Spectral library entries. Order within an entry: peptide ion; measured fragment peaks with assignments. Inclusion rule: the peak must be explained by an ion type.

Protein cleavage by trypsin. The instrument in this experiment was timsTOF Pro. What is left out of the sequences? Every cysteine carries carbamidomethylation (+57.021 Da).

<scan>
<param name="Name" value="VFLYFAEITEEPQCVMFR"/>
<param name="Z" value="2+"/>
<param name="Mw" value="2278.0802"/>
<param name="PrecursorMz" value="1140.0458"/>
<mzs>937.434 2279.079 1296.566 870.438 983.528 1066.475 1195.514 670.357 1409.647 453.227 1213.606 712.332 552.295 571.286 1342.664 322.185 741.402 642.364</mzs>
<intensities>100 92 61 50 47 47 29 29 26 24 16 16 12 12 10 10 9 9</intensities>
<annotation>"y7" "precursor" "y10" "b7" "b8" "y8" "y9" "b5" "y11" "y3" "b10" "y5" "y4" "int FLYF" "b11" "y2" "b6" "a5"</annotation>
</scan>
Reliability: 99%